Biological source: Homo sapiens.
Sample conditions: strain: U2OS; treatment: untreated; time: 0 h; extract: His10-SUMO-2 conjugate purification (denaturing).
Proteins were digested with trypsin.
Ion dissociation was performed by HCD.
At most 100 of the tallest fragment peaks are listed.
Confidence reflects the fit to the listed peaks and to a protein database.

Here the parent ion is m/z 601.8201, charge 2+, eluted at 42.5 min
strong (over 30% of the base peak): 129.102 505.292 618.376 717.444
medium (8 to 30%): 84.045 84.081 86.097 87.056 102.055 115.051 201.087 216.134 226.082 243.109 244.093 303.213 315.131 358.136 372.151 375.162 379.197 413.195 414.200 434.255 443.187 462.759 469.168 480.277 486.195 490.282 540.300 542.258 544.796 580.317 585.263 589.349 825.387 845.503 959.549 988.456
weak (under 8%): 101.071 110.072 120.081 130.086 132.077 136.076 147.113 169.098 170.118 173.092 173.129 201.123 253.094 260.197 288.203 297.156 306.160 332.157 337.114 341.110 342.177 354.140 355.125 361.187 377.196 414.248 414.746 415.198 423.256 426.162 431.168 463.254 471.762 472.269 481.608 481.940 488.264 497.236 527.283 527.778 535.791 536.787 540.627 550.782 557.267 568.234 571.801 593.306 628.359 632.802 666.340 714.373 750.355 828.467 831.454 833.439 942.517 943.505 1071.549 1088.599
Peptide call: [Carbamyl]-AENQVLAMRK - high, 99%
Calculated monoisotopic mass: 1201.6237 Da; Error: +1.6 ppm; Share of listed intensity explained: 63%; Cleavages seen: 9 of 9; From protein: B-cell receptor-associated protein 31 (BCAP31, P51572); Location: 205-214; Order not shown by the fragments: none
Peak assignments: 84.045 E-H2O immonium, 84.081 K-NH3 immonium, 86.097 L/I immonium, 87.056 a1, 101.071 Q immonium, 102.055 E immonium, 115.051 b1, 129.102 y1-H2O, 130.086 y1-NH3, 147.113 y1, 226.082 b2-H2O, 243.109 internal-NQ, 244.093 b2, 303.213 y2, 341.110 b3-NH3, 342.177 internal-NQV, 354.140 internal-ENQ-H2O, 358.136 b3, 372.151 internal-ENQ, 414.746 y7-NH3++, 423.256 y7++, 434.255 y3, 469.168 b4-NH3, 471.762 y8-NH3++, 472.269 internal-LAMR, 480.277 y8++, 486.195 b4, 488.264 y4-NH3, 505.292 y4, 535.791 y9-H2O++, 544.796 y9++, 557.267 a5, 568.234 b5-NH3, 585.263 b5, 593.306 prec-NH3++, 618.376 y5, 717.444 y6, 845.503 y7, 942.517 y8-NH3, 959.549 y8, 1088.599 y9